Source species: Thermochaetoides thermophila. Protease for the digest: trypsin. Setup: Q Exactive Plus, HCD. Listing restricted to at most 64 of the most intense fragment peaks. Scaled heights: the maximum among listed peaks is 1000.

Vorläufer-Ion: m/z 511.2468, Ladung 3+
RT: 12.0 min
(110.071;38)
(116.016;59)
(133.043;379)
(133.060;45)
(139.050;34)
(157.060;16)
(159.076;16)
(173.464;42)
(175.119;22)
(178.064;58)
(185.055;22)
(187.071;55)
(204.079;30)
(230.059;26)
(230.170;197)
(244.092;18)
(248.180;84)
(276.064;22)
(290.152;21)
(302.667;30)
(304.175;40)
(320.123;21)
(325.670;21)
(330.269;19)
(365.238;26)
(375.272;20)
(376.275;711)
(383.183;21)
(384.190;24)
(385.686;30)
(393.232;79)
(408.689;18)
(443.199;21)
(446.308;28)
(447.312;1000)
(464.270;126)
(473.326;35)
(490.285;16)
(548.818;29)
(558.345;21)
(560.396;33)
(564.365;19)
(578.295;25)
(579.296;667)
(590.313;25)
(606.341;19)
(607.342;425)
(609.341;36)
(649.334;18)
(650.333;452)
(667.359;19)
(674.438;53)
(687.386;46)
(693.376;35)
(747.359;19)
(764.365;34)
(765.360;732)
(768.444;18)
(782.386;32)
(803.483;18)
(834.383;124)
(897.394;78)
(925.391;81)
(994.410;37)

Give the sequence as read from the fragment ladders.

For the precursor at m/z 511.2468 in charge state 3+, the neutral mass is 1530.719 Da.

y series | from C-terminus | start H2O + H+ (19.018):
y1 376.275: +357.257 = K(+229.16)
y2 447.312: +71.037 = A
y3 607.342: +160.030 = C(+57.02)
Final y -> MH+: 924.38 = a gap, not read here

Series: b; read from: N-terminus; start: a proton (1.007):
b1 393.232: +392.225 = Y with the terminal +229.16
b2 464.270: +71.038 = A
b3 579.296: +115.026 = D
b4 650.333: +71.037 = A
b5 765.360: +115.027 = D
b6 925.391: +160.031 = C(+57.02)
From: last b ion; to: whole peptide (MH+ - H2O); difference: 588.32 = a gap, not read here

Matched to [+229.1629]-YADADC[+57.0215]C[+57.0215]AK[+229.1629], 1530.721 Da calc.

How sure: near certain
What each peak is: {"376.275": "y1", "447.312": "y2", "607.342": "y3", "304.175": "y3++", "384.190": "y4++", "393.232": "b1", "464.270": "b2", "579.296": "b3", "650.333": "b4", "765.360": "b5", "925.391": "b6", "590.313": "y3-NH3", "365.238": "a1", "897.394": "a6", "159.076": "AD-CO internal", "187.071": "AD internal", "276.064": "DC[+57.0215] internal", "133.043": "imm C(cam)", "230.170": "tag ion"}